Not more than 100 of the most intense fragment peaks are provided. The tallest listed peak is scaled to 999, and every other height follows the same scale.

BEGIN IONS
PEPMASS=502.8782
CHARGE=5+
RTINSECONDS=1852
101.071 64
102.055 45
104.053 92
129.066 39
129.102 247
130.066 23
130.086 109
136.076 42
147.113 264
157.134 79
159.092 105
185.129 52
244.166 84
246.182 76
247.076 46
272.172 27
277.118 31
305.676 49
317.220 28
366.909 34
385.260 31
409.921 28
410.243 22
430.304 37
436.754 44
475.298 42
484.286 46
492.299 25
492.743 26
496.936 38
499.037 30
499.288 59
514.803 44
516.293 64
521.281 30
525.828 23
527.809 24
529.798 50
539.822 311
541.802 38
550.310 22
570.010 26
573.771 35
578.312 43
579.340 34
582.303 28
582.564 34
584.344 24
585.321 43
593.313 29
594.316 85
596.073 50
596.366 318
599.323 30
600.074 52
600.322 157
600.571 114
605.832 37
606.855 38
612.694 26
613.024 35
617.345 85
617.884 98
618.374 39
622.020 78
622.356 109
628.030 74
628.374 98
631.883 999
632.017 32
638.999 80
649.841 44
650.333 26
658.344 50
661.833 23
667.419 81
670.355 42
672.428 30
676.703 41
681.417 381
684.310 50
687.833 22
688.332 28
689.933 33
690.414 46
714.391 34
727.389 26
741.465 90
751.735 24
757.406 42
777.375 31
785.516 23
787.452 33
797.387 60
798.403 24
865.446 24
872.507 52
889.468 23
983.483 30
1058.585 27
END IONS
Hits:
* LAGNKIGKEGNLQEWMIDRIPK, probability 99%
Modifications: none
Elemental formula: C111H184N32O32S
Cleavages seen: 11 of 21
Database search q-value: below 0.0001
Species: Akkermansia muciniphila
Neutral mass: 2509.355 Da
Residues the ladder does not order: L1-A2, G3-K5, I6-N11, D18-I20
Fragment annotation: {"101.071": "Imm-Q", "102.055": "Imm-E", "104.053": "Imm-M", "129.102": "y1-H2O", "130.086": "y1-NH3", "147.113": "y1", "157.134": "a2", "159.092": "Imm-W", "185.129": "b2", "244.166": "y2", "436.754": "y7++", "484.286": "b5", "521.281": "y8-NH3++", "529.798": "y8++", "541.802": "b11++", "594.316": "y9++", "628.374": "y5", "649.841": "y10-NH3++", "658.344": "y10++", "741.465": "y6", "872.507": "y7", "1058.585": "y8"}
Probable co-eluting peptide: AEKDYIGLTMLPR/3 at m/z 502.94, with y2 272.172, y4 516.293, y5 617.345, b7 777.375, y7 787.452

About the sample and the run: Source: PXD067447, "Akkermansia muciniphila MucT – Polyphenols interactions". Source species: Akkermansia muciniphila ATCC BAA-835. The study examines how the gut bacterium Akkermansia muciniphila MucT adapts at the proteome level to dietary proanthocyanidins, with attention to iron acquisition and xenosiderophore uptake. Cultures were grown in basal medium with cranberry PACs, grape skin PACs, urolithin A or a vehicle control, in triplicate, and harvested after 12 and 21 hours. Proteins were subjected to digestion with trypsin. Precursors were fragmented using HCD; instrument: Orbitrap Exploris 480.